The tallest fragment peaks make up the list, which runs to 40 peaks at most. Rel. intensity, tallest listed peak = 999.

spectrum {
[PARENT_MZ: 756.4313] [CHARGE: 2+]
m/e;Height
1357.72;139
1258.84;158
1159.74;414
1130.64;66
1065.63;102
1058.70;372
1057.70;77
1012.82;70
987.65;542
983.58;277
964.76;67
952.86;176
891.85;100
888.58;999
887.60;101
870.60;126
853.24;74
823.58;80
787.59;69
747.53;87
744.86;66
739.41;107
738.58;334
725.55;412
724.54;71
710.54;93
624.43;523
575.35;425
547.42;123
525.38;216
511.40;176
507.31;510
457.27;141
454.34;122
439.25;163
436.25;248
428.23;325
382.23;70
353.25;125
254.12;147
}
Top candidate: [Delta:H(2)C(2)]-NLVTAVRDNDKLK, tentative
Measured neutral mass: 1510.848 Da
Labelled peaks: [(888.58, "y7"), (987.65, "y8"), (1058.70, "y9"), (1159.74, "y10"), (1258.84, "y11"), (254.12, "b2"), (353.25, "b3"), (454.34, "b4"), (525.38, "b5"), (624.43, "b6"), (870.60, "y7-H2O"), (436.25, "b4-H2O"), (507.31, "b5-H2O"), (747.53, "parent-H2O²⁺")]

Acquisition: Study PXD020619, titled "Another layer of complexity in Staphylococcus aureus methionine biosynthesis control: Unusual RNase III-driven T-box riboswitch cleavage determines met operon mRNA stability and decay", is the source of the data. The sample was taken from Staphylococcus aureus subsp. aureus str. Newman. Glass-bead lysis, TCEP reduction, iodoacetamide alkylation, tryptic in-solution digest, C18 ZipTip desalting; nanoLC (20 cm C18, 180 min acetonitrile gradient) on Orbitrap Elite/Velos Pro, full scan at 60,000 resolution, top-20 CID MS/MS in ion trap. The sample: strain: Newman; material: cells; medium: chemically defined medium without methionine; treatment: methionine addition after methionine deprivation; dose: 10 mM methionine. Cleaved with trypsin. Fragment m/z values are accurate only to about 0.5.